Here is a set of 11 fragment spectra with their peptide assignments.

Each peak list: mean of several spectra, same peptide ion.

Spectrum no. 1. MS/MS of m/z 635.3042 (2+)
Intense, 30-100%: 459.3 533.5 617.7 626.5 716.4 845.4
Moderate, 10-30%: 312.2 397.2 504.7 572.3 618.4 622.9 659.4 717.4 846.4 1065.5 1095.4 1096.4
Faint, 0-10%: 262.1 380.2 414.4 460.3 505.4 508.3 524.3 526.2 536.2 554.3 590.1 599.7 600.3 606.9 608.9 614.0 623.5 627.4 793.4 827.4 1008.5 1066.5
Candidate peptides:
* GFGYEGSIFHR [0.99]
Molecular formula: C59H80N16O16
Protein match: Peptidyl-prolyl cis-trans isomerase B (cyp4, O94273)
Residues: 68-78
Order not shown by the fragments: none
Assigned peaks:
m/z 262.1: b3+
m/z 312.2: y2+
m/z 397.2: a4+
m/z 414.4: y7-H2O++
m/z 459.3: y3+
m/z 460.3: y3+ 13C
m/z 504.7: y8++
m/z 524.3: y9-H2O++
m/z 526.2: a5+
m/z 533.5: y9++
m/z 536.2: b5-H2O+
m/z 572.3: y4+
m/z 606.9: y10++
m/z 626.5: p-H2O++
m/z 659.4: y5+
m/z 716.4: y6+
m/z 717.4: y6+ 13C
m/z 793.4: b8-H2O+
m/z 827.4: y7-H2O+
m/z 845.4: y7+
m/z 846.4: y7+ 13C
m/z 1008.5: y8+
m/z 1065.5: y9+
m/z 1066.5: y9+ 13C
m/z 1095.4: b10+
m/z 1096.4: b10+ 13C

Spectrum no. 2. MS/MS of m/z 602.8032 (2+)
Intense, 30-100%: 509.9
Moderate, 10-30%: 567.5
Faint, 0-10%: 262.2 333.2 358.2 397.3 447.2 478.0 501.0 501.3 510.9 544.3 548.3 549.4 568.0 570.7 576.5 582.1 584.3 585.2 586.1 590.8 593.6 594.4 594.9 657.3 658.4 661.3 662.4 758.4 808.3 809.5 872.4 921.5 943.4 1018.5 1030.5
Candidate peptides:
* ADPLM(ox)ITNASR [0.99]
Molecular formula: C49H85N15O18S
Protein match: Translocator protein homolog (SPBC725.10, O94327)
Residues: 75-85
Order not shown by the fragments: P3-L4
Assigned peaks:
m/z 333.2: y3+
m/z 447.2: y4+
m/z 509.9: y9++
m/z 544.3: b5+
m/z 548.3: y5+
m/z 549.4: y5+ 13C
m/z 567.5: y10++
m/z 657.3: b6+
m/z 658.4: b6+ 13C
m/z 661.3: y6+
m/z 662.4: y6+ 13C
m/z 758.4: b7+
m/z 808.3: y7+
m/z 872.4: b8+
m/z 943.4: b9+
m/z 1030.5: b10+

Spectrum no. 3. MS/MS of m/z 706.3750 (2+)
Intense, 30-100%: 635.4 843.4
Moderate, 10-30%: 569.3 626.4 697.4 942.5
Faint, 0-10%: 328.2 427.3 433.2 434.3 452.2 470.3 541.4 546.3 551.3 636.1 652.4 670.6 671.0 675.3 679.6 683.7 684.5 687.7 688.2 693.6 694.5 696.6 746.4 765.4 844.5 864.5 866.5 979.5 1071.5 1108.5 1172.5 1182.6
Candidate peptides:
* AAPTEVPSILEER [0.99]
Molecular formula: C61H102N16O22
Protein match: ATP synthase subunit alpha, mitochondrial (atp1, P24487)
Residues: 31-43
Order not shown by the fragments: P3-T4, P7-I9, E11-R13
Assigned peaks:
m/z 433.2: y3+
m/z 452.2: b5-H2O+
m/z 470.3: b5+
m/z 546.3: y4+
m/z 551.3: b6-H2O+
m/z 569.3: b6+
m/z 626.4: y11-H2O++
m/z 635.4: y11++
m/z 670.6: y12++
m/z 697.4: p-H2O++
m/z 843.4: y7+
m/z 844.5: y7+ 13C
m/z 866.5: b9+
m/z 942.5: y8+
m/z 979.5: b10+
m/z 1071.5: y9+

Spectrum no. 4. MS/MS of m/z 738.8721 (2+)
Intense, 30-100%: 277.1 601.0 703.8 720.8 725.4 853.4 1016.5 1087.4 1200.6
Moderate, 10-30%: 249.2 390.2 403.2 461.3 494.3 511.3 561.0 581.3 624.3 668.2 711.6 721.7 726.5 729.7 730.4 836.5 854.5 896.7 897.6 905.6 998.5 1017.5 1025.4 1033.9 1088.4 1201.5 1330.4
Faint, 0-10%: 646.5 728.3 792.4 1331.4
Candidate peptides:
* FEIAYQGSSSFIK [0.99]
Molecular formula: C69H101N15O21
Protein match: L-type lectin-like domain-containing protein C126.08c (SPCC126.08c, O94401)
Residues: 198-210
Order not shown by the fragments: F1-E2, G7-S8, S10-K13
Assigned peaks:
m/z 249.2: a2+
m/z 277.1: b2+
m/z 390.2: b3+
m/z 461.3: b4+
m/z 494.3: y4+
m/z 581.3: y5+
m/z 601.0: y11++
m/z 624.3: b5+
m/z 725.4: y7+
m/z 726.5: y7+ 13C
m/z 729.7: p-H2O++
m/z 792.4: b7-NH3+
m/z 836.5: y8-NH3+
m/z 853.4: y8+
m/z 854.5: y8+ 13C
m/z 998.5: y9-H2O+
m/z 1016.5: y9+
m/z 1017.5: y9+ 13C
m/z 1087.4: y10+
m/z 1088.4: y10+ 13C
m/z 1200.6: y11+
m/z 1201.5: y11+ 13C

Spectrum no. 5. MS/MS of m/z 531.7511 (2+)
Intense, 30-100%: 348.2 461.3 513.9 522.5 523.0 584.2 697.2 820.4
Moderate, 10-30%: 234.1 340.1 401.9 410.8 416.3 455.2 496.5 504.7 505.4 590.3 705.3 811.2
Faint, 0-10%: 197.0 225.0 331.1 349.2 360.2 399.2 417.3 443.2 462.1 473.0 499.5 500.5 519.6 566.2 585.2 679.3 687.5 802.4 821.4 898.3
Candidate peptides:
* EIDDELNSK [0.99]
Molecular formula: C43H71N11O20
Protein match: Lon protease homolog, mitochondrial (pim1, Q09769)
Residues: 785-793
Order not shown by the fragments: E1-I2, S8-K9
Assigned peaks:
m/z 225.0: b2-H2O+
m/z 234.1: y2+
m/z 331.1: y3-NH3+
m/z 340.1: b3-H2O+
m/z 348.2: y3+
m/z 401.9: y7-H2O++
m/z 410.8: y7++
m/z 443.2: y4-H2O+
m/z 455.2: b4-H2O+
m/z 461.3: y4+
m/z 462.1: y4+ 13C
m/z 522.5: p-H2O++
m/z 584.2: b5-H2O+
m/z 585.2: b5-H2O+ 13C
m/z 590.3: y5+
m/z 705.3: y6+
m/z 802.4: y7-H2O+
m/z 820.4: y7+
m/z 821.4: y7+ 13C
m/z 898.3: b8-H2O+

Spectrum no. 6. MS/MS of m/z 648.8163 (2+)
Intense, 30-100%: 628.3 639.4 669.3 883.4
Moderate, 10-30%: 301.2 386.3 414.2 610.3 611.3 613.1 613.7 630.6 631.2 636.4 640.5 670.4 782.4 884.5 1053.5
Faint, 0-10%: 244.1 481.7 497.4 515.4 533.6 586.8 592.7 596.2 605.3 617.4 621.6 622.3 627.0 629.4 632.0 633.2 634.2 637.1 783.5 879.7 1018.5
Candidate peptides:
* DQGITLPSYM(ox)R [0.99]
Molecular formula: C55H89N15O19S
Protein match: RNA-binding protein involved in heterochromatin assembly dri1 (dri1, O13801)
Residues: 114-124
Order not shown by the fragments: D1-Q2, P7-R11
Assigned peaks:
m/z 244.1: b2+
m/z 301.2: b3+
m/z 386.3: a4+
m/z 414.2: b4+
m/z 515.4: b5+
m/z 610.3: b6-H2O+
m/z 628.3: b6+
m/z 629.4: b6+ 13C
m/z 639.4: p-H2O++
m/z 669.3: y5+
m/z 670.4: y5+ 13C
m/z 782.4: y6+
m/z 783.5: y6+ 13C
m/z 883.4: y7+
m/z 884.5: y7+ 13C
m/z 1053.5: y9+

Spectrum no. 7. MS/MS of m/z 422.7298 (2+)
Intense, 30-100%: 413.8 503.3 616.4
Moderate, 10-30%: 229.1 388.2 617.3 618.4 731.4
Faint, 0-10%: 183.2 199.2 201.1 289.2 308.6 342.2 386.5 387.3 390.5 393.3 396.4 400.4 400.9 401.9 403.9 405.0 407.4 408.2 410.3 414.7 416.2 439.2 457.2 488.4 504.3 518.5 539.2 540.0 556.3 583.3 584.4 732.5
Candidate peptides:
* IDIDVNR [0.99]
Molecular formula: C35H61N11O13
Protein match: Probable cysteine desulfurase, mitochondrial (SPBC21D10.11c, O74351)
Residues: 285-291
Order not shown by the fragments: N6-R7
Assigned peaks:
m/z 201.1: a2+
m/z 229.1: b2+
m/z 289.2: y2+
m/z 342.2: b3+
m/z 388.2: y3+
m/z 413.8: p-H2O++
m/z 439.2: b4-H2O+
m/z 457.2: b4+
m/z 503.3: y4+
m/z 504.3: y4+ 13C
m/z 556.3: b5+
m/z 616.4: y5+
m/z 617.3: y5+ 13C
m/z 731.4: y6+
m/z 732.5: y6+ 13C

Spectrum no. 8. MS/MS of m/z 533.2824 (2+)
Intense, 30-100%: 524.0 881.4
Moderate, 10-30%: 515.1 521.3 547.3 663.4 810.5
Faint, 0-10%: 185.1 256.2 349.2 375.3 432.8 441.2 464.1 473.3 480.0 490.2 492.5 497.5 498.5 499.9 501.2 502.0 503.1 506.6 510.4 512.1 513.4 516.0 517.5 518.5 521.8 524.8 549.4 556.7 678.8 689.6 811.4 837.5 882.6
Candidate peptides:
* ALAFNSISDK [0.99]
Molecular formula: C47H76N12O16
Protein match: Elongator complex protein 1 (elp1, O59704)
Residues: 21-30
Order not shown by the fragments: A1-L2, S6-I7, S8-K10
Assigned peaks:
m/z 185.1: b2+
m/z 256.2: b3+
m/z 349.2: y3+
m/z 375.3: a4+
m/z 517.5: b5+
m/z 524.0: p-H2O++
m/z 549.4: y5+
m/z 663.4: y6+
m/z 810.5: y7+
m/z 811.4: y7+ 13C
m/z 881.4: y8+
m/z 882.6: y8+ 13C

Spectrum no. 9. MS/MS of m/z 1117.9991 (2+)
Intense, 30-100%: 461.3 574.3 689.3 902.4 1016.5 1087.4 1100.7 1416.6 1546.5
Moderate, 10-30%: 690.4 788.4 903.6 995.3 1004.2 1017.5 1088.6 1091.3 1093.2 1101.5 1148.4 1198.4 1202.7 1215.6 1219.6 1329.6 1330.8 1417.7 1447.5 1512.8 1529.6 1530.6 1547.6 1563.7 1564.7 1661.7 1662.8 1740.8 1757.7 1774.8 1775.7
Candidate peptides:
* IDAENEFSNQANNVDLGNDR [0.99]
Molecular formula: C90H139N29O38
Protein match: GTP-binding protein ypt2 (ypt2, P17609)
Residues: 175-194
Order not shown by the fragments: I1-D2, A3-E6, G17-R20
Assigned peaks:
m/z 461.3: y4+
m/z 574.3: y5+
m/z 689.3: y6+
m/z 690.4: y6+ 13C
m/z 788.4: y7+
m/z 902.4: y8+
m/z 903.6: y8+ 13C
m/z 1004.2: y18++
m/z 1016.5: y9+
m/z 1017.5: y9+ 13C
m/z 1087.4: y10+
m/z 1088.6: y10+ 13C
m/z 1148.4: b10+
m/z 1215.6: y11+
m/z 1219.6: b11+
m/z 1329.6: y12+
m/z 1416.6: y13+
m/z 1417.7: y13+ 13C
m/z 1447.5: b13+
m/z 1529.6: b14-NH3+
m/z 1530.6: b14-NH3+ 13C
m/z 1546.5: b14+
m/z 1547.6: b14+ 13C
m/z 1563.7: y14+
m/z 1564.7: y14+ 13C
m/z 1661.7: b15+
m/z 1662.8: b15+ 13C
m/z 1757.7: b16-NH3+
m/z 1774.8: b16+
m/z 1775.7: b16+ 13C

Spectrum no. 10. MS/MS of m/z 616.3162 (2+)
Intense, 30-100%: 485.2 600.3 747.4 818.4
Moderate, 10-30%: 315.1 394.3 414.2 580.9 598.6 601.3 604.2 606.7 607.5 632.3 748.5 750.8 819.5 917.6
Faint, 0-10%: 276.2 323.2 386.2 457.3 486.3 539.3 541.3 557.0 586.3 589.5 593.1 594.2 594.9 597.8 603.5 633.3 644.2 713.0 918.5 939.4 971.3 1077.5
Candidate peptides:
* GPC(cam)VAFPNLTR [0.99]
Molecular formula: C54H86N16O15S
Protein match: 3-hydroxy-3-methylglutaryl-coenzyme A reductase (hmg1, Q10283)
Residues: 744-754
Order not shown by the fragments: G1-P2, P7-L9, T10-R11
Assigned peaks:
m/z 276.2: y2+
m/z 315.1: b3+
m/z 386.2: a4+
m/z 414.2: b4+
m/z 457.3: a5+
m/z 485.2: b5+
m/z 539.3: y9++
m/z 600.3: y5+
m/z 601.3: y5+ 13C
m/z 607.5: p-H2O++
m/z 632.3: b6+
m/z 633.3: b6+ 13C
m/z 747.4: y6+
m/z 748.5: y6+ 13C
m/z 818.4: y7+
m/z 819.5: y7+ 13C
m/z 917.6: y8+
m/z 918.5: y8+ 13C
m/z 939.4: b9-NH3+
m/z 1077.5: y9+

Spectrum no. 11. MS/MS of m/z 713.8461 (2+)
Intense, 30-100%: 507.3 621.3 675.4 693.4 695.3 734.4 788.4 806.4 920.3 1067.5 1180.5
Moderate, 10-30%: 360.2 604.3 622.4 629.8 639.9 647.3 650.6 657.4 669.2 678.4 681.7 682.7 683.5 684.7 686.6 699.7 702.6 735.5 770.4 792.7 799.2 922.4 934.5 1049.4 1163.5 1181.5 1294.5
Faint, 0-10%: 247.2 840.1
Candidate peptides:
* EFSESIINFLNN [0.99]
Molecular formula: C64H95N15O22
Protein match: Abhydrolase domain-containing protein C22H12.03 (SPAC22H12.03, O94437)
Residues: 259-270
Order not shown by the fragments: E1-E4, S5-I6
Assigned peaks:
m/z 247.2: y2+
m/z 360.2: y3+
m/z 507.3: y4+
m/z 604.3: y5-NH3+
m/z 621.3: y5+
m/z 622.4: y5+ 13C
m/z 693.4: b6+
m/z 734.4: y6+
m/z 735.5: y6+ 13C
m/z 788.4: b7-H2O+
m/z 806.4: b7+
m/z 920.3: b8+
m/z 934.5: y8+
m/z 1049.4: b9-H2O+
m/z 1067.5: b9+
m/z 1163.5: b10-NH3+
m/z 1180.5: b10+
m/z 1181.5: b10+ 13C
m/z 1294.5: b11+

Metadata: The specimen is from Schizosaccharomyces pombe. Frag. method: CID. MS2 resolution: low (0.5 m/z tolerance).